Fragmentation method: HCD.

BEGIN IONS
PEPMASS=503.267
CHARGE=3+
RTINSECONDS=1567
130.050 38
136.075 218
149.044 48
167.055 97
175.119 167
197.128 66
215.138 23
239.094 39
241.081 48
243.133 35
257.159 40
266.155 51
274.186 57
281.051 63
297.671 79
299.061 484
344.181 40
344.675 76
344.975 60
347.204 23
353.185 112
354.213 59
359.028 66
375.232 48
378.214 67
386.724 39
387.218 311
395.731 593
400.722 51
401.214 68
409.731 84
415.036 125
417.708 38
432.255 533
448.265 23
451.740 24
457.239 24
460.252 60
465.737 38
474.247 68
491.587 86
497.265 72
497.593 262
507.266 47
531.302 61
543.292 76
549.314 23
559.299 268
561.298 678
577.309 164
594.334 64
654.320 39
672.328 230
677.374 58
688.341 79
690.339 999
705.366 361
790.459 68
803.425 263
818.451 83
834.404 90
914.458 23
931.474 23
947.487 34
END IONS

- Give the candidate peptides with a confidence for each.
  1) RKYEQIEEGTVR [99%]

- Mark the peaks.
  175.12 is y1 +R | 274.19 is y2 +V | 375.23 is y3 +T | 432.26 is y4 +G | 561.30 is y5 +E | 690.34 is y6 +E | 803.43 is y7 +I | 931.47 is y8 +Q | 448.27 is b3 +RKY | 577.31 is b4 +E | 705.37 is b5 +Q | 353.19 is b5 2+ | 818.45 is b6 +I | 409.73 is b6 2+ | 947.49 is b7 +E | 474.25 is b7 2+ | 257.16 is y2-NH3 | 543.29 is y5-H2O | 672.33 is y6-H2O | 914.46 is y8-NH3 | 457.24 is y8-H2O 2+ | 559.30 is b4-H2O | 688.34 is b5-NH3 | 344.18 is b5-H2O 2+ | 344.68 is b5-NH3 2+ | 400.72 is b6-H2O 2+ | 401.21 is b6-NH3 2+ | 465.74 is b7-NH3 2+ | 549.31 is a4 | 677.37 is a5 | 790.46 is a6 | 497.27 is parent-H2O 3+ | 497.59 is parent-NH3 3+ | 215.14 is IE-CO internal | 243.13 is IE internal | 136.08 is imm. Y

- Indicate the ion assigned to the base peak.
  m/z 690.339 is due to y6, that is, the last 6 residues (EEGTVR), charge 1+.